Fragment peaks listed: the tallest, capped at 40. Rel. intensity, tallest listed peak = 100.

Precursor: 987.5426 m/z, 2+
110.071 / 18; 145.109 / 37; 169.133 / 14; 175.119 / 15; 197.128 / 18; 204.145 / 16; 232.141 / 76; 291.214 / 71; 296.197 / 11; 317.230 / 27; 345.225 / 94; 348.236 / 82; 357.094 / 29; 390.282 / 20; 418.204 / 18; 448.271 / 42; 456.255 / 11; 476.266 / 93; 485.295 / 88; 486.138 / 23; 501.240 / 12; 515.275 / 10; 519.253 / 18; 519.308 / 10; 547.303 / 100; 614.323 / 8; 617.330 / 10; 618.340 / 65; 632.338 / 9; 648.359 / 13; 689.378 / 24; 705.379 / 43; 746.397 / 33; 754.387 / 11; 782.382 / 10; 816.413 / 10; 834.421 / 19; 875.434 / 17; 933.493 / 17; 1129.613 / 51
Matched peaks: y(1) +K(+144.10) = 291.214, y(2) +G = 348.236, y(3) +H = 485.295, y(4) +Y = 648.359, y(5) +G = 705.379, y(6) +E = 834.421, y(7) +V = 933.493, y(9) +PV = 1129.613, b(1) +(+144.10)-S = 232.141, b(2) +I = 345.225, b(3) +M = 476.266, b(4) +A = 547.303, b(5) +A = 618.340, b(6) +A = 689.378, b(7) +G = 746.397, y(6)-H2O = 816.413, a(1) = 204.145, a(2) = 317.230, a(3) = 448.271, a(4) = 519.308, internal-VP-CO = 169.133, internal-VP = 197.128, internal-VPV = 296.197, imm H = 110.071, cleaved tag = 145.109
Peptide call: (+144.10)-SIMAAAGVPVVEGYHGK(+144.10), probability 0.99
PTMs: an iTRAQ 4-plex tag on the N-terminus and an iTRAQ 4-plex tag on K17 | Explained intensity: 83% | Bonds covered: 15 of 16 | From protein: Methylcrotonoyl-CoA carboxylase subunit alpha, mitochondrial (Mccc1, Q99MR8) | Residues: 164-180 | Taxon: Mus musculus | Observed mass: 1973.071 Da | Stretches of unproven order: P9-V10

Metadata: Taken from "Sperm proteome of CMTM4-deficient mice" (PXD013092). Source species: Mus musculus. Recorded for this sample: material: sperm; itraq mix: Cmtm4 knockout and wild type. The proteins were cleaved with trypsin. The instrument used was Q Exactive.